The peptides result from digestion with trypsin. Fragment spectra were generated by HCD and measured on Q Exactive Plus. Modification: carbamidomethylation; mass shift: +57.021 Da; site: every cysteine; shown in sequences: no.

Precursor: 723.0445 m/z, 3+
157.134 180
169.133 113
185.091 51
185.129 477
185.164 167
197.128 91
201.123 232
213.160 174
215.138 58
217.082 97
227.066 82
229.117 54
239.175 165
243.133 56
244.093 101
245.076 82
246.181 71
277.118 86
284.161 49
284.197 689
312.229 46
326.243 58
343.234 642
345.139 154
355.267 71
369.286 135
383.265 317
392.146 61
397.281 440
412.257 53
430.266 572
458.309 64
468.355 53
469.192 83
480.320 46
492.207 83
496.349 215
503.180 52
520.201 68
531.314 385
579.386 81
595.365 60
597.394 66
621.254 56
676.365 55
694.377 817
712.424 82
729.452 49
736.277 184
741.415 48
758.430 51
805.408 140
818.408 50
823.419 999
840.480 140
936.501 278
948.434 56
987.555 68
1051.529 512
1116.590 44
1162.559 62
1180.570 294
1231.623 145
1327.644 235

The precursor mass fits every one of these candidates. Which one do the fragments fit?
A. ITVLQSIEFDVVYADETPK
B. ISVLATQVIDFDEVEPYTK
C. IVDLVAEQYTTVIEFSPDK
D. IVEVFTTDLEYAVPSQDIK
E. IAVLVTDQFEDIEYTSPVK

The answer is E, IAVLVTDQFEDIEYTSPVK.

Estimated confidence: firm
What each peak is:
| m/z | ion |
|---|---|
| 157.134 | a2 |
| 169.133 | internal PV-CO |
| 185.091 | internal SP |
| 185.129 | b2 |
| 185.164 | internal VL-CO |
| 197.128 | internal PV |
| 201.123 | internal VT |
| 213.160 | internal VL |
| 215.138 | internal IE-CO |
| 217.082 | internal TD |
| 227.066 | internal ED-H2O |
| 229.117 | internal DI |
| 243.133 | internal IE |
| 244.093 | internal DQ |
| 245.076 | internal ED |
| 246.181 | y2 |
| 277.118 | internal FE |
| 284.161 | internal SPV |
| 284.197 | b3 |
| 312.229 | internal VLV |
| 343.234 | y3 |
| 345.139 | internal TDQ |
| 369.286 | a4 |
| 383.265 | internal AVLV |
| 392.146 | internal FED |
| 397.281 | b4 |
| 412.257 | y4-H2O |
| 430.266 | y4 |
| 468.355 | a5 |
| 492.207 | internal TDQF |
| 496.349 | b5 |
| 520.201 | internal DQFE |
| 531.314 | y5 |
| 579.386 | b6-H2O |
| 597.394 | b6 |
| 676.365 | y6-H2O |
| 694.377 | y6 |
| 712.424 | b7 |
| 805.408 | y7-H2O |
| 823.419 | y7 |
| 840.480 | b8 |
| 936.501 | y8 |
| 987.555 | b9 |
| 1051.529 | y9 |
| 1116.590 | b10 |
| 1162.559 | y10-H2O |
| 1180.570 | y10 |
| 1231.623 | b11 |
| 1327.644 | y11 |